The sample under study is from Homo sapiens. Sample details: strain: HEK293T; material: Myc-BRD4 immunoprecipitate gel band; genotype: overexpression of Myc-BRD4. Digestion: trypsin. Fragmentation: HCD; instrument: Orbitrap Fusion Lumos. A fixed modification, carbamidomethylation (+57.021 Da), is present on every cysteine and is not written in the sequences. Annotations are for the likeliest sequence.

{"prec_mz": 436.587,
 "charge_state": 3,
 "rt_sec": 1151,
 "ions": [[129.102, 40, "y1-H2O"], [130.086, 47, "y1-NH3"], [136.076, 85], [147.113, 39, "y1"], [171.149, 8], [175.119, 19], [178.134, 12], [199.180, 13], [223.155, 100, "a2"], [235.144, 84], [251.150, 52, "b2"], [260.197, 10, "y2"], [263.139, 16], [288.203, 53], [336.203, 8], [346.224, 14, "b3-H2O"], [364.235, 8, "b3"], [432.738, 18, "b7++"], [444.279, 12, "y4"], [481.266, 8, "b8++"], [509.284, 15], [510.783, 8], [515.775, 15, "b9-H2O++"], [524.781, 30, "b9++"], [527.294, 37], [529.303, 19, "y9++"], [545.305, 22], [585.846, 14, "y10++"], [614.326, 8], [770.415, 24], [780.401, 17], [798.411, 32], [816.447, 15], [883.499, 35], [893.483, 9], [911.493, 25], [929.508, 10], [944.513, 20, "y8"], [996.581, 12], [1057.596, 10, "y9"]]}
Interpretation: HIIQSREPSLK
Probability: 0.99
Other contenders: nothing close
PTMs: none | Theoretical neutral mass: 1306.7357 Da | Explained intensity: 45% | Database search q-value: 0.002 | Source protein: Bromodomain-containing protein 4 (BRD4, O60885) | Organism: Homo sapiens | Precursor neutral mass: 1306.739 Da | Specificity: one end was not made by the enzyme | Residues whose order the peaks leave open: Q4-E7